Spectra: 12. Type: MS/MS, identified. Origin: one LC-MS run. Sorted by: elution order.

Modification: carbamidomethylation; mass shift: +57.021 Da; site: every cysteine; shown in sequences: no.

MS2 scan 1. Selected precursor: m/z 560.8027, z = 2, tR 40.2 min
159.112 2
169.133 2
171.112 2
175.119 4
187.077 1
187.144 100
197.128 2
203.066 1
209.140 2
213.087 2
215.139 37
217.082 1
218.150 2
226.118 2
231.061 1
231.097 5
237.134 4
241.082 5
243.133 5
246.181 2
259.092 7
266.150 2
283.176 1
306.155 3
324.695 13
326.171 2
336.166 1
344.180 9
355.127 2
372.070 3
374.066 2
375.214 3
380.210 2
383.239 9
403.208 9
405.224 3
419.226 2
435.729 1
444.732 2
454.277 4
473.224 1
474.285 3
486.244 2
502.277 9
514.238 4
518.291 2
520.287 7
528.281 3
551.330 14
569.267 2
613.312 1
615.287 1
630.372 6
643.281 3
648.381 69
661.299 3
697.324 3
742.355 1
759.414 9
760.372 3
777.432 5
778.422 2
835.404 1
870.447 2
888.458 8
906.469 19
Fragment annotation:
  187.144 a2
  648.381 y6
  215.139 b2
  906.469 y8
  551.330 y5
  324.695 y6^2
  403.208 int(PPAH)
  759.414 y7-H2O
  344.180 b3
  383.239 y3
  502.277 int(PPAHV)
  888.458 y8-H2O
  259.092 int(EE)
  241.082 int(EE-H2O)
  777.432 y7
  231.097 int(EE-CO)
  243.133 int(LE)
  237.134 int(HV)
  454.277 y4
  306.155 int(PAH)
  405.224 int(PAHV)
  444.732 y8-H2O^2
  326.171 b3-H2O
  266.150 int(PPA)
  246.181 y2
  209.140 int(HV-CO)
  197.128 b2-H2O
  380.210 y7-H2O^2
  473.224 b4
Suggested sequence: TLEEPPAHVK, probability 99%
Intensity explained: 81%; Source protein: DNA polymerase III subunit gamma/tau (dnaX, Q5LML3)

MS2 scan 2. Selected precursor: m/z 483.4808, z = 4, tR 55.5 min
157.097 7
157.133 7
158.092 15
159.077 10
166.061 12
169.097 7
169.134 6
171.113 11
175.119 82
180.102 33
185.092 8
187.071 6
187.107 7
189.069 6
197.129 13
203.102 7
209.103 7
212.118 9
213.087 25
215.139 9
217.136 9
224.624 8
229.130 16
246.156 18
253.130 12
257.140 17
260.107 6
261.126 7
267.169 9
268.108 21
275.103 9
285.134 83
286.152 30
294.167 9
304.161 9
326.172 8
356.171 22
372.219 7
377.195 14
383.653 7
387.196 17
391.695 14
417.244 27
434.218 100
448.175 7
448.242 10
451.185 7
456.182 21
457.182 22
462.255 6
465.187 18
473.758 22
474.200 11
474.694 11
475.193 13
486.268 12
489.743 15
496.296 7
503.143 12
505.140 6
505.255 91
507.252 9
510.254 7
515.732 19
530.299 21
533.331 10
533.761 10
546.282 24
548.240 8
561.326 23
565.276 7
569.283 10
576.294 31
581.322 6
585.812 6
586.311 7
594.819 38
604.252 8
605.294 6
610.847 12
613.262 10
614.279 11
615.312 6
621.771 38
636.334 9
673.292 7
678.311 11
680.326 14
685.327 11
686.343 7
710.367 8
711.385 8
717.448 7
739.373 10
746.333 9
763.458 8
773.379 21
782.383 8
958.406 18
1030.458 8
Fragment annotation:
  434.218 y4
  505.255 y5
  285.134 b2
  175.119 y1
  621.771 b11^2
  576.294 y6
  356.171 b3
  515.732 b9^2
  246.156 y2
  257.140 a2
  229.130 y2-NH3
  158.092 y1-NH3
  377.195 y3
  253.130 y5^2
  678.311 b12^2
  613.262 b11-NH3^2
  1030.458 b9
  326.172 int(PDL)
  673.292 b6
  260.107 int(AGM)
Suggested sequence: FHASETKNDPDLAAGMAR, probability 99%
Intensity explained: 39%; Source protein: Phosphoglycerate kinase (pgk, Q5LR94)

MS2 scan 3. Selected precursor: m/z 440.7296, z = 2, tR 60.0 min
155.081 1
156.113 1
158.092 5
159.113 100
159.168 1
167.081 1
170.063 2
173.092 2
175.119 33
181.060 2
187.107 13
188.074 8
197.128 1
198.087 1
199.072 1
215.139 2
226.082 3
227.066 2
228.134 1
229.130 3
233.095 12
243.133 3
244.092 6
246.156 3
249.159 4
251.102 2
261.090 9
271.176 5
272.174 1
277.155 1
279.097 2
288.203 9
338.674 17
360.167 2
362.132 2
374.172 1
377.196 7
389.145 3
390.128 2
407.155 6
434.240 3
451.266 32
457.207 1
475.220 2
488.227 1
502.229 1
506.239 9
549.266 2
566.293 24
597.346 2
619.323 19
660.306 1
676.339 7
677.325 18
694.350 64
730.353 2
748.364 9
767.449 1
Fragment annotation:
  159.113 a2
  694.350 y5
  175.119 y1
  451.266 y3
  566.293 y4
  677.325 y5-NH3
  338.674 y5-H2O^2
  187.107 b2
  288.203 y2
  676.339 y5-H2O
  244.092 int(QD)
  407.155 int(QDY)
  271.176 y2-NH3
  158.092 y1-NH3
  249.159 int(YI-CO)
  434.240 y3-NH3
  279.097 int(DY)
  251.102 int(DY-CO)
  549.266 y4-NH3
  277.155 int(YI)
  228.134 int(VQ)
Suggested sequence: SVQDYIR, probability 99%
Intensity explained: 74%; Source protein: Adenine phosphoribosyltransferase (apt, Q5LNY7)
Probably mixed in: MEIEMAR, charge 2, m/z 440.21; its peaks: y2 246.156, b2 261.090, b3 374.172, y3 377.196, y4 506.239, y5 619.323, y6 748.364

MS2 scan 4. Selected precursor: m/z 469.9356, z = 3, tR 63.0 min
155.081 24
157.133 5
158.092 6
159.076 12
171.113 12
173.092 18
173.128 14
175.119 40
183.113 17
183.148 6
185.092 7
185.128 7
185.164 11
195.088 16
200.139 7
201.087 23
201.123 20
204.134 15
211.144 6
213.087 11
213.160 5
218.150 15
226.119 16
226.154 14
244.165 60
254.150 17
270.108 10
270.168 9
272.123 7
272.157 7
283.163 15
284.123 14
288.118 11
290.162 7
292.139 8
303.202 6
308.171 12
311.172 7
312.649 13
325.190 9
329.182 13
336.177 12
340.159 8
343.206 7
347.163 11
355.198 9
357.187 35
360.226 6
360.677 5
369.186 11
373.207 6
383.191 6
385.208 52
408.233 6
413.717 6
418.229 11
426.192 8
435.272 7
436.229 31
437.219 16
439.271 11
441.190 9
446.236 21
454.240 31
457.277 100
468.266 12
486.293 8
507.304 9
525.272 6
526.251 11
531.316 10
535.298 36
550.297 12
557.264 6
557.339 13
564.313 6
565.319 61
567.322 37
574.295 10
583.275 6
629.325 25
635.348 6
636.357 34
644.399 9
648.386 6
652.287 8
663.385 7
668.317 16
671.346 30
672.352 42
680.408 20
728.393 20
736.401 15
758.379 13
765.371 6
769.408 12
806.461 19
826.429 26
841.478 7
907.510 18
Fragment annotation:
  457.277 y5
  385.208 int(LVGD)
  567.322 b5
  357.187 b3
  436.229 b4-H2O
  454.240 b4
  629.325 y7
  680.408 b6
  728.393 y8
  254.150 int(PGV)
  226.119 b2-NH3
  204.134 y2
  550.297 b5-NH3
  270.108 int(GDP)
  340.159 b3-NH3
  663.385 b6-NH3
  272.123 int(VGD)
  841.478 y9
  311.172 int(PGVG)
  360.226 y4
  303.202 y3
Suggested sequence: KNNPLLVGDPGVGK, probability 99%
Intensity explained: 30%; Source protein: ATP-dependent Clp protease, ATP-binding subunit ClpA (clpA, Q5LNN4)
Probably mixed in: LGPDALEPK, charge 2, m/z 470.26; its peaks: b2 171.113, y2 244.165, y3 373.207, b4 383.191, y4 486.293, y6 672.352, y7 769.408, y8 826.429

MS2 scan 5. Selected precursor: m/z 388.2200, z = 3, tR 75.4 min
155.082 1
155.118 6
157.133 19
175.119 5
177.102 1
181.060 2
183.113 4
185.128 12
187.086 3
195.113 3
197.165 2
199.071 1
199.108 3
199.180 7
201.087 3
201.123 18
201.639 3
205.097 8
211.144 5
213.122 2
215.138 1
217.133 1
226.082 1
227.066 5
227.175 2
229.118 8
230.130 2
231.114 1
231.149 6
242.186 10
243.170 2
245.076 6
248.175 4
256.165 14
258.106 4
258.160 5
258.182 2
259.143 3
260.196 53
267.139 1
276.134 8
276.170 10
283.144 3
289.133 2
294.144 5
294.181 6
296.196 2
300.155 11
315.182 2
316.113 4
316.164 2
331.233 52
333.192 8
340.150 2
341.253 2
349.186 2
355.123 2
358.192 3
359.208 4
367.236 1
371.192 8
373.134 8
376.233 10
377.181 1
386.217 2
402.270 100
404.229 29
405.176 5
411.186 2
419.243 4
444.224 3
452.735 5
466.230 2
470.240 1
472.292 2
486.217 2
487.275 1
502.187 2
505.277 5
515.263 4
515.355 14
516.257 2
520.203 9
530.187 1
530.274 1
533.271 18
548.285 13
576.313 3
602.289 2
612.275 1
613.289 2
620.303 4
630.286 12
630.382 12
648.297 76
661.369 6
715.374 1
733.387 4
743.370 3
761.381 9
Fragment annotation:
  402.270 y4
  648.297 b6
  260.196 y2
  331.233 y3
  404.229 b4
  157.133 int(LA-CO)
  201.123 int(DL-CO)
  533.271 b5
  256.165 int(LAA)
  515.355 y5
  630.382 y6
  185.128 int(LA)
  630.286 b6-H2O
  300.155 int(DLA)
  376.233 a4
  276.170 b2
  242.186 y2-H2O
  761.381 b7
  229.118 int(DL)
  371.192 int(DLAA)
  373.134 int(GAED)
  333.192 b3
  276.134 int(FGA)
  205.097 int(FG)
  245.076 int(ED)
  227.066 int(ED-H2O)
  405.176 int(FGAE)
  505.277 a5
  258.160 b2-H2O
  515.263 b5-H2O
  733.387 a7
  258.106 int(GAE)
  620.303 a6
  248.175 a2
  316.113 int(AED)
  259.143 b2-NH3
  743.370 b7-H2O
  201.087 int(AE)
  201.639 y4^2
  243.170 y2-NH3
  315.182 b3-H2O
  386.217 b4-H2O
  316.164 b3-NH3
  258.182 y5^2
  177.102 int(FG-CO)
  267.139 b5^2
Suggested sequence: KFGAEDLAALK, probability 99%
Intensity explained: 79%; Source protein: Trigger factor (tig, Q5LR43)

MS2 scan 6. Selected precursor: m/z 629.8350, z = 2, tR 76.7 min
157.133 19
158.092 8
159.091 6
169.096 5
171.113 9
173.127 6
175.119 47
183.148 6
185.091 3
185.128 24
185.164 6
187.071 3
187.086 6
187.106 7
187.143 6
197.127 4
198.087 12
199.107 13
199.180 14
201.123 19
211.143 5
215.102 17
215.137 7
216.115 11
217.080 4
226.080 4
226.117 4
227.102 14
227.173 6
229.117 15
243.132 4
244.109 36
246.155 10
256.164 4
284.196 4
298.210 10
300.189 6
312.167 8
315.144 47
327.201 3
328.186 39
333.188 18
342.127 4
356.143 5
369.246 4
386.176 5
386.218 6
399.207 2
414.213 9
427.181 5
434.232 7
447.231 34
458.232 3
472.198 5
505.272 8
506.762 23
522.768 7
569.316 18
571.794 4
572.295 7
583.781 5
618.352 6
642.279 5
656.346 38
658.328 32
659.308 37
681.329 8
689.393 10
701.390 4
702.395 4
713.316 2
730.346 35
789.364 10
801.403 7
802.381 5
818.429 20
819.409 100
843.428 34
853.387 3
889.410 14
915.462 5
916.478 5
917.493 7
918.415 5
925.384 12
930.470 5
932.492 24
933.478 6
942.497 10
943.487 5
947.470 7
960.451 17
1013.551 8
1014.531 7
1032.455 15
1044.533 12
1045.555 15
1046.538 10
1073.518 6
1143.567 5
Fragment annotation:
  175.119 y1
  818.429 y8
  1044.533 y10
  689.393 y7
  505.272 y5
  158.092 y1-NH3
  522.768 y10^2
  947.470 y9
  215.137 b2
  801.403 y8-NH3
  434.232 y4
  187.143 a2
  618.352 y6
  930.470 y9-NH3
  284.196 a3
  197.127 b2-H2O
Suggested sequence: LTPEEALAGTTR, probability 90%
Intensity explained: 14%; Source protein: Imidazolonepropionase (hutI, Q5LRD9)
Probably mixed in: VDLIYSGLSHR, charge 2, m/z 630.34; its peaks: b2 215.102, b3 328.186, y3 399.207, y5 569.316, y6 656.346, y7 819.409, y8 932.492

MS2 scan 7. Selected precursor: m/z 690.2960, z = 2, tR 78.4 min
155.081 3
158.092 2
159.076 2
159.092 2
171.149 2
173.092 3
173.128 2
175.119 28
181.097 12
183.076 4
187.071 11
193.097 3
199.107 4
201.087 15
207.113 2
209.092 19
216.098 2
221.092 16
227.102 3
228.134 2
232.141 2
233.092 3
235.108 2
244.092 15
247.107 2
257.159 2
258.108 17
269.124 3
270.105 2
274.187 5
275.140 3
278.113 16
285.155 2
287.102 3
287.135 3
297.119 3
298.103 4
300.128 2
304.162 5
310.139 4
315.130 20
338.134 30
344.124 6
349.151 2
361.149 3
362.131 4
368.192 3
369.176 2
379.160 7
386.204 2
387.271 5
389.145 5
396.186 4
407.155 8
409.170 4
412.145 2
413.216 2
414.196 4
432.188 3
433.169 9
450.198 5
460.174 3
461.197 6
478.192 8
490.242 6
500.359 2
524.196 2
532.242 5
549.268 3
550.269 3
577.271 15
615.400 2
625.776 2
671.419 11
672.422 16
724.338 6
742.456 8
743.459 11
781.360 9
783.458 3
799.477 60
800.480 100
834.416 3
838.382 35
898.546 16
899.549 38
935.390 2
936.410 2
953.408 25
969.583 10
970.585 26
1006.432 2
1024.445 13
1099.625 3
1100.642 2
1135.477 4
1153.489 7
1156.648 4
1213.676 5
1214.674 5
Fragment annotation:
  838.382 y7
  338.134 b3-H2O
  175.119 y1
  953.408 y8
  209.092 b2-H2O
  244.092 int(ADG)
  577.271 y4
  1024.445 y9
  781.360 y6
  1153.489 y10
  724.338 y5
  490.242 y3
  304.162 y2
  409.170 b4-H2O
  1135.477 y10-H2O
  199.107 a2
  227.102 b2
  287.135 y2-NH3
  158.092 y1-NH3
  524.196 b5-H2O
  625.776 y11^2
  349.151 int(GGFS)
  935.390 y8-H2O
  159.092 W immonium
  1006.432 y9-H2O
Suggested sequence: EPEADGGFSWER, probability 99%
Intensity explained: 29%; Source protein: S-adenosylmethionine synthase (metK, Q5LLL2)

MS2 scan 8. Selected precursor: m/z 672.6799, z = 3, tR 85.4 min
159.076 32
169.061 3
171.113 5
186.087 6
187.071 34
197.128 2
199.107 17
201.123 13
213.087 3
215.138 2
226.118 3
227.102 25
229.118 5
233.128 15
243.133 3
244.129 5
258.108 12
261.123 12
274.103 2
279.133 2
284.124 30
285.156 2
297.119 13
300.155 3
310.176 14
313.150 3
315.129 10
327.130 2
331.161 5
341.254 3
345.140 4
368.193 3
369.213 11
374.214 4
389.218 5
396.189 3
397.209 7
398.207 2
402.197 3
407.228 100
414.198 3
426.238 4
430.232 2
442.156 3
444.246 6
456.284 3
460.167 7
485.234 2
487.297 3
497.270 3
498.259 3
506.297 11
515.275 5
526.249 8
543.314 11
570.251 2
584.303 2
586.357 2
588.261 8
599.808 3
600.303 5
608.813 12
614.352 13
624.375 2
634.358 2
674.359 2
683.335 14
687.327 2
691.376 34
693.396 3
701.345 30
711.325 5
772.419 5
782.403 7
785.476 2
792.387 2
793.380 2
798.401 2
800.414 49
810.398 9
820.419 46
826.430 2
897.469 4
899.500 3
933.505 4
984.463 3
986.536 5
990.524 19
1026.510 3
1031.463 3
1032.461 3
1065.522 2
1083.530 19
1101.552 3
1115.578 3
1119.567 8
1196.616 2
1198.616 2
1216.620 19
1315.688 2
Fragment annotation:
  407.228 y3
  800.414 b8
  820.419 y7
  691.376 y6
  187.071 b2
  159.076 a2
  701.345 b7
  284.124 int(PEG)
  227.102 int(PE)
  990.524 y9
  1083.530 b11
  1216.620 y11
  199.107 int(PE-CO)
  233.128 int(PY-CO)
  683.335 b7-H2O
  310.176 y2
  297.119 int(EGQ-H2O)
  261.123 int(PY)
  608.813 y11^2
  258.108 b3
  506.297 y4
  315.129 int(EGQ)
  588.261 b6
  526.249 int(PEGIE)
  1119.567 y10
  782.403 b8-H2O
  397.209 int(PEGI)
  460.167 b5
  186.087 int(GQ)
  444.246 int(SDKL)
  772.419 a8
  331.161 int(SDK)
  389.218 y3-H2O
  244.129 int(DK)
  600.303 y11-NH3^2
  171.113 int(GI)
  345.140 b4
  933.505 y8
  897.469 b9
  402.197 y7-NH3^2
  313.150 int(SDK-H2O)
  414.198 int(EGQV)
  442.156 b5-H2O
  456.284 int(DKLV)
  243.133 int(IE)
  1026.510 b10
  169.061 b2-H2O
  341.254 int(KLV)
  300.155 int(EGI)
  1101.552 y10-H2O
  599.808 y11-H2O^2
  570.251 b6-H2O
  215.138 int(IE-CO)
  1065.522 b11-H2O
  1196.616 b12
  197.128 int(VP)
  634.358 y5
  1315.688 y12
  285.156 int(GQV)
  274.103 int(ASD)
  1198.616 y11-H2O
  327.130 b4-H2O
Suggested sequence: DAASDKLVPEGIEGQVPYK, probability 99%
Intensity explained: 83%; Source protein: Inosine-5'-monophosphate dehydrogenase (guaB, Q5LRT5)

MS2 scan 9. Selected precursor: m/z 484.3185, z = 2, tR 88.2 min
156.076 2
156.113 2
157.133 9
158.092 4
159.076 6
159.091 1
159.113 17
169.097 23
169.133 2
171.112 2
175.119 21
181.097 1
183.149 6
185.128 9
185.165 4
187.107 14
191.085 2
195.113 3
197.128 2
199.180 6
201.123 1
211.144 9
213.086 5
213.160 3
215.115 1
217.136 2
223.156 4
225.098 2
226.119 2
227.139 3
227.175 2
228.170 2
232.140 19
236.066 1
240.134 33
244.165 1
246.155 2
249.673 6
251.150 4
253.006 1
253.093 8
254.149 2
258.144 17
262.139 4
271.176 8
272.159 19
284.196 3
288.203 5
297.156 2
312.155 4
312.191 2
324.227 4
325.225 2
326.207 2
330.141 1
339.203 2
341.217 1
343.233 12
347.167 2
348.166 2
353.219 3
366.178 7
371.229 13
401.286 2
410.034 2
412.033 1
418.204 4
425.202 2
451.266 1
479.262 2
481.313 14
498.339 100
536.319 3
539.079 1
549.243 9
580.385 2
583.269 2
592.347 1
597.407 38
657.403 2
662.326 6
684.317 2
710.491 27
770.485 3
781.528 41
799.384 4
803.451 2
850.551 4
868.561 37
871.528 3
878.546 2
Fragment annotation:
  498.339 y4
  781.528 y7
  597.407 y5
  868.561 y8
  240.134 b3-H2O
  710.491 y6
  169.097 b2-H2O
  175.119 y1
  272.159 int(SAL)
  258.144 b3
  159.113 a2
  481.313 y4-NH3
  187.107 b2
  371.229 b4
  343.233 a4
  185.128 int(AL)
  211.144 int(PI)
  157.133 int(AL-CO)
  271.176 y2-NH3
  159.076 int(SA)
  183.149 int(PI-CO)
  249.673 y4^2
  288.203 y2
  324.227 int(PII)
  158.092 y1-NH3
  850.551 y8-H2O
  185.165 int(LV-CO)
  213.160 int(LV)
  353.219 b4-H2O
  284.196 int(ALV)
  401.286 y3
  254.149 int(SAL-H2O)
  580.385 y5-NH3
  169.133 int(VP-CO)
  197.128 int(VP)
Suggested sequence: VSALVPIIR, probability 99%
Intensity explained: 76%; Source protein: Formamidopyrimidine-DNA glycosylase (mutM, Q5LWT9)
Probably mixed in: LLDHIKPDVVHIMADGR, charge 4, m/z 483.01; its peaks: b2 227.175, y2 232.140, y3 347.167, y4 418.204, b4 479.262, y5 549.243, b5 592.347, y6 662.326, y7 799.384

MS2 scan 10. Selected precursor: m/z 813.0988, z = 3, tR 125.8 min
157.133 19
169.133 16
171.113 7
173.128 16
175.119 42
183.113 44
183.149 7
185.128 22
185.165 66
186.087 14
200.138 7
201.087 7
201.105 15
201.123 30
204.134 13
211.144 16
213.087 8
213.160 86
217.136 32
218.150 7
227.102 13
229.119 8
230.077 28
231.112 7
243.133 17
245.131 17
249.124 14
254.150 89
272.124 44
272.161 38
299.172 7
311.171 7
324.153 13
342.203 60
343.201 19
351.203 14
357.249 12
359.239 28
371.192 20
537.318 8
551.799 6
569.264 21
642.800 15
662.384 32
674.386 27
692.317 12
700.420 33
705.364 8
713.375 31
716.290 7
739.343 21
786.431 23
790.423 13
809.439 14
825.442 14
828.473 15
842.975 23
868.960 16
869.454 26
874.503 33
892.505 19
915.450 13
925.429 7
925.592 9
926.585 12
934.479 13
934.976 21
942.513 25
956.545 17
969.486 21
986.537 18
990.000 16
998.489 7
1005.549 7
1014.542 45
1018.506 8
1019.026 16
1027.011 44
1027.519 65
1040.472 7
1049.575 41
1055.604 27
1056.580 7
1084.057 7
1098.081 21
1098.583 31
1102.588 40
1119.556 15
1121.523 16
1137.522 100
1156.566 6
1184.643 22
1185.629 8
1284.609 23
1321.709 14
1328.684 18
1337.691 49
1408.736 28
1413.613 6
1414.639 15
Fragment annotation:
  254.150 b3-H2O
  1027.519 y19^2 iso1
  342.203 y6-NH3^2
  183.113 b2-H2O
  1027.011 y19^2
  175.119 y1
  272.161 b3
  700.420 y6
  201.123 b2
  1408.736 y12
  359.239 y3
  1055.604 y9
  869.454 y16^2 iso1
  942.513 y8
  1184.643 y10
  934.976 y17^2 iso1
  173.128 a2
  990.000 y18-NH3^2
  868.960 y16^2
  828.473 y7
  825.442 y15^2
  1321.709 y11
  934.479 y17^2
  1018.506 y19-NH3^2
  299.172 int(LGQ)
Suggested sequence: LSALGQMSAGISHELNQPLMAIR, probability 90%
Intensity explained: 33%; Source protein: C4-dicarboxylate transport sensor protein DctB (SPO2630, Q5LQ66)

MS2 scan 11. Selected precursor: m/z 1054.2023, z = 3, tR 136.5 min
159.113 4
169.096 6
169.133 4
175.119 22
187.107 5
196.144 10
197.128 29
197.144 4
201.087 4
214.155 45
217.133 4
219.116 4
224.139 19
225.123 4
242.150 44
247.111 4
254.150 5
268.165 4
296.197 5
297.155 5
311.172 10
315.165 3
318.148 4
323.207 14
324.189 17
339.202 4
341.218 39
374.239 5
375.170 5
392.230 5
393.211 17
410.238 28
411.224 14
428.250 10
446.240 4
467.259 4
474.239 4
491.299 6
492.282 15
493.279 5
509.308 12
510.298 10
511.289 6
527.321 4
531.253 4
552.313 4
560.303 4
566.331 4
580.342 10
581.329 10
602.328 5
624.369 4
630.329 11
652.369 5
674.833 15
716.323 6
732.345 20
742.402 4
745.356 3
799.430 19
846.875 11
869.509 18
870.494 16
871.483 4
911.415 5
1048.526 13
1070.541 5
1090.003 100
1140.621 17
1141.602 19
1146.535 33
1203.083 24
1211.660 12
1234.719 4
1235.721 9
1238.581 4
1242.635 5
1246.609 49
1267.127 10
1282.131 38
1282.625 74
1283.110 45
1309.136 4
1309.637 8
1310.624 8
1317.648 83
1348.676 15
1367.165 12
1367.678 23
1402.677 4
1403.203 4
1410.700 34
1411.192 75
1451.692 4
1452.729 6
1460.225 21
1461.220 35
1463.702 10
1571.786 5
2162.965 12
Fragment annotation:
  1090.003 y19^2
  1317.648 y24^2
  1411.192 y26^2 iso1
  1282.625 y23^2 iso1
  1246.609 y22^2
  214.155 a2
  242.150 b2
  341.218 b3
  1282.131 y23^2
  1410.700 y26^2
  1146.535 y20^2
  410.238 b4-H2O
  1203.083 y21^2
  1367.678 y25^2 iso1
  175.119 y1
  1460.225 y27^2
  732.345 y13^2
  224.139 b2-H2O
  869.509 b9
  324.189 b3-NH3
  1348.676 y12
  674.833 y12^2
  411.224 b4-NH3
  323.207 b3-H2O
  1048.526 parent-NH3^3
  1367.165 y25^2
  509.308 b5-H2O
  846.875 y15^2
  581.329 b6-NH3
  428.250 b4
  510.298 b5-NH3
  580.342 b6-H2O
  1463.702 y13
  1309.637 y24-NH3^2 iso1
  716.323 int(PFLEND)
  169.096 int(VS-H2O)
  911.415 y16^2
  652.369 b7-NH3
  187.107 int(VS)
  1309.136 y24-NH3^2
  318.148 y5^2
  1451.692 y27-NH3^2
  527.321 b5
  225.123 b2-NH3
  159.113 int(VS-CO)
Suggested sequence: QLVSVAASLIPFLENDDANRALMGSNMQR, probability 99%
Intensity explained: 69%; Source protein: DNA-directed RNA polymerase subunit beta (rpoB, Q5LMQ5)

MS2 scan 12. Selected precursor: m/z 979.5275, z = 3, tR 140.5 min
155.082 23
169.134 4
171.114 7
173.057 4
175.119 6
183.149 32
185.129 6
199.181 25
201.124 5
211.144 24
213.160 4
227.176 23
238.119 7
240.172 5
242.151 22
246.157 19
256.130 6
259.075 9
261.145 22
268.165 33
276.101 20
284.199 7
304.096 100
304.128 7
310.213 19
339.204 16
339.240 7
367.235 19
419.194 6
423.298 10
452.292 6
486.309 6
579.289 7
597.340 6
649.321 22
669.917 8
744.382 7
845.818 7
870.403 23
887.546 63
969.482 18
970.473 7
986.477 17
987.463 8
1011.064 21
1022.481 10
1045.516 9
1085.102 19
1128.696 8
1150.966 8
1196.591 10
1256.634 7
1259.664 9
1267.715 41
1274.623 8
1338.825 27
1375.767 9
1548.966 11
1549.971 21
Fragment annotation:
  304.096 b3
  887.546 y7
  1267.715 y23^2
  268.165 int(PGI)
  1338.825 y11
  1011.064 y18^2
  276.101 a3
  367.235 int(VPGI)
  339.204 int(PIQ)
  1548.966 y13
  1128.696 y9
  669.917 y11^2
  173.057 b2
Suggested sequence: DGMVPGIVFGGDNEPLPIQIPFNRLLK, probability 90%
Intensity explained: 40%; Source protein: Large ribosomal subunit protein bL25 (rplY, Q5LV90)

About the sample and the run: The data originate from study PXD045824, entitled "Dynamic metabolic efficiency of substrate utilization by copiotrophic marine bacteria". The study's record names Alteromonas macleodii and Ruegeria pomeroyi DSS-3. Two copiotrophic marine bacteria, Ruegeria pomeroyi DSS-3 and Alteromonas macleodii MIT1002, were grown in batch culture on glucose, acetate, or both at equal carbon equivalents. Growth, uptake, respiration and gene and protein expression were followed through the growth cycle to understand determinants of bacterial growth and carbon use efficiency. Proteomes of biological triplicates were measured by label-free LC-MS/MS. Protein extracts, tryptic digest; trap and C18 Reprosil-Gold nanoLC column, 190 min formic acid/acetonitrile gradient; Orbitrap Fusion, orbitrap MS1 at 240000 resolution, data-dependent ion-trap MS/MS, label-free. Protease for the digest: trypsin. Note that the instrument was Orbitrap Fusion.